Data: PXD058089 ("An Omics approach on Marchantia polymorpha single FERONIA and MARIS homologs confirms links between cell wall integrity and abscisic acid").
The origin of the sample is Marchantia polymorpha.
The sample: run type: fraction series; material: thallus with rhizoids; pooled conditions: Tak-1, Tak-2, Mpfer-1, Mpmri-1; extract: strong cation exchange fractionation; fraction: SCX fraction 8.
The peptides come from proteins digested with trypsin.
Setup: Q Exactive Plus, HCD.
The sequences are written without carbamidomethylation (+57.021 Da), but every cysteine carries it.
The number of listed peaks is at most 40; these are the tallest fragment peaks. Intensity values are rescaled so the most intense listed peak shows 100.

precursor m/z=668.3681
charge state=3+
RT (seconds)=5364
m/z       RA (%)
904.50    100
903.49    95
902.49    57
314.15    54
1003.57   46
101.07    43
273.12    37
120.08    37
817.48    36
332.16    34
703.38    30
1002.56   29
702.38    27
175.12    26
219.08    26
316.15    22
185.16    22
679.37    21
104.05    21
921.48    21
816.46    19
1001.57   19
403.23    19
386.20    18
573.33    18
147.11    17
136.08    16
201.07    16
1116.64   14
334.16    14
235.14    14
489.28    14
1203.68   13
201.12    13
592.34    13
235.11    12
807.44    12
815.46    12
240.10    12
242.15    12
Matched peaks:
147.11 → y1 +K
592.34 → y5
679.37 → y6 +S
807.44 → y7 +Q
921.48 → y8 +N
702.38 → y12^2
273.12 → b3 +SGQ
386.20 → b4 +L
101.07 → imm. Q
120.08 → imm. F
Proposed sequence: SGQLLTLQQLNQSFANIK, very likely
PTMs: none; Chemical formula: C88H147N25O28; Mass error: -1.1 ppm; Backbone bonds with an ion: 8 of 17; Observed mass: 2002.082 Da; Residues whose order the peaks leave open: S1-Q3, L5-T6, L7-L10, F14-I17